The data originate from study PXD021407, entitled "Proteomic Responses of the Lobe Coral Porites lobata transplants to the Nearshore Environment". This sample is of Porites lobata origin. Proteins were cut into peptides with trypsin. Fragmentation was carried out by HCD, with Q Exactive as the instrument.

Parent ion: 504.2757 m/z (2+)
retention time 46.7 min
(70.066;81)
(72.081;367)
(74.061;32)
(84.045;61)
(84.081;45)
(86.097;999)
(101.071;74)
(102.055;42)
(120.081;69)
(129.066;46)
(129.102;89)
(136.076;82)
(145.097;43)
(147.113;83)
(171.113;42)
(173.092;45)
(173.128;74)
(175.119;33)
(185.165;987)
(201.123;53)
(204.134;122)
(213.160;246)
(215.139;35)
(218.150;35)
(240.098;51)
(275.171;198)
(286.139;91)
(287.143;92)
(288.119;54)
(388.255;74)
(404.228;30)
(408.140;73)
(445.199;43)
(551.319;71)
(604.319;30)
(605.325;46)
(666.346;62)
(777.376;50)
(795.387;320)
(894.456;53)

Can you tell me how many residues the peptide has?
Its length is 9 residues.

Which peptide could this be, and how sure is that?
LVEDYLAGK (confident, 99%)

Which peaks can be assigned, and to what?
mz,ion
72.081,V immonium
84.045,E-18 immonium
84.081,K-17 immonium
86.097,L/I immonium
101.071,internal AG-28
102.055,E immonium
129.066,internal AG
129.102,y1-18
136.076,Y immonium
147.113,y1
185.165,a2
204.134,y2
213.160,b2
275.171,y3
388.255,y4
408.140,internal EDY
551.319,y5
666.346,y6
777.376,y7-18
795.387,y7
894.456,y8

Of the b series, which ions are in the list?
b2.